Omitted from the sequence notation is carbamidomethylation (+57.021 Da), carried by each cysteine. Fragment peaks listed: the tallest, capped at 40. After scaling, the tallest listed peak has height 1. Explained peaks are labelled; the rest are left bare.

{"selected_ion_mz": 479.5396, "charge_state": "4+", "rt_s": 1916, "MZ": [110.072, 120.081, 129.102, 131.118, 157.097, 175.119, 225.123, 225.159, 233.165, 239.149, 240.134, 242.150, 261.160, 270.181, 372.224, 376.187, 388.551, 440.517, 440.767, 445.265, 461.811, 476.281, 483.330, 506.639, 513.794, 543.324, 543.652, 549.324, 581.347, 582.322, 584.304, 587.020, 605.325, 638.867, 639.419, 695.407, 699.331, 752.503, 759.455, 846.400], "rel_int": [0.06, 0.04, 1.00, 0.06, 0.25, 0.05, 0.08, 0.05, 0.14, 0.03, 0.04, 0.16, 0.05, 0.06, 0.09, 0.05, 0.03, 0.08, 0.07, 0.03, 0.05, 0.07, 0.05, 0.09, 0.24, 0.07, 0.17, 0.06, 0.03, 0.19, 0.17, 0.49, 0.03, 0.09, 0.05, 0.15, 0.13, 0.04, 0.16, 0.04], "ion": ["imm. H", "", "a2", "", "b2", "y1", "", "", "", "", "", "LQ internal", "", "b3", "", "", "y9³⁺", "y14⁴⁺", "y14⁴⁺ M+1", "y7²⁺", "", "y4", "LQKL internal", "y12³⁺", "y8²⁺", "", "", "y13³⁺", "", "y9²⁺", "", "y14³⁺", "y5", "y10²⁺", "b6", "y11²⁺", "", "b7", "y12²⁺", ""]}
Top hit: GVLQKLIHHRKETLSR
Probability correct: 0.99
Chemical formula: C84H147N29O22; Matched intensity: 73%; Protein match: NCK-interacting protein with SH3 domain (NCKIPSD, Q9NZQ3); Residues: 91-106; Organism: Homo sapiens; Neutral mass: 1914.129 Da
Probably co-isolated: LFDPDPQK, charge 2, m/z 480.25; its peaks: b2 (261.160); y3 (372.224); b3 (376.187); y5 (584.304); y6 (699.331); y7 (846.400)

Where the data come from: Sample origin: Homo sapiens. Protease: trypsin. Precursor fragmentation: HCD.